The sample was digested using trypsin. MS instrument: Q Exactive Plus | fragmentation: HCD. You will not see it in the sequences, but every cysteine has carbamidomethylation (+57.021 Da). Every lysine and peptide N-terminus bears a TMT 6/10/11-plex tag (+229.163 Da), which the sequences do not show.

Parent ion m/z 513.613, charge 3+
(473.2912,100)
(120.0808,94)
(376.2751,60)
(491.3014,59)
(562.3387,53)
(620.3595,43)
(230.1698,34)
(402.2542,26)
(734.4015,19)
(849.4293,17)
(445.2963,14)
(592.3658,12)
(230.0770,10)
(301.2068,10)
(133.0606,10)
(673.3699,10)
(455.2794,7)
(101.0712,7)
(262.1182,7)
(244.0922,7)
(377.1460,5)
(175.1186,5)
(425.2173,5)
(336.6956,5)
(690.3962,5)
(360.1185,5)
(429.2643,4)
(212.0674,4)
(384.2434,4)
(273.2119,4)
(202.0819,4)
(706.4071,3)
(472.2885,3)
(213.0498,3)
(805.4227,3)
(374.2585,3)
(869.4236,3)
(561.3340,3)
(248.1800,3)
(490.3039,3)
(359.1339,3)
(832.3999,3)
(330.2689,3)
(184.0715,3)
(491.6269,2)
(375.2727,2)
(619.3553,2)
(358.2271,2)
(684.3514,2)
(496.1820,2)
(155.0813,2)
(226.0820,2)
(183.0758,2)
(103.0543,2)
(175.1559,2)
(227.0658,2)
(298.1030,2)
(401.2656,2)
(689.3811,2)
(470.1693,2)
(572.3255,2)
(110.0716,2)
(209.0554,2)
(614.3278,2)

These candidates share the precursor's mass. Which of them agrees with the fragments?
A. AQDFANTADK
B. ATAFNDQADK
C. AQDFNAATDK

B.

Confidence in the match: very strong
Marked peaks: 473.2912: b3, 120.0808: imm F, 376.2751: y1, 491.3014: y2, 562.3387: y3, 620.3595: b4, 230.1698: tag ion, 402.2542: b2, 734.4015: b5, 849.4293: b6, 445.2963: a3, 592.3658: a4, 230.0770: ND internal, 301.2068: b1, 673.3699: y4-NH3, 455.2794: b3-H2O, 101.0712: imm Q, 262.1182: FN internal, 244.0922: DQ internal, 377.1460: FND internal, 336.6956: y4-H2O^2+, 690.3962: y4, 384.2434: b2-H2O, 273.2119: a1, 202.0819: ND-CO internal, 706.4071: a5, 805.4227: y5, 374.2585: a2, 832.3999: b6-NH3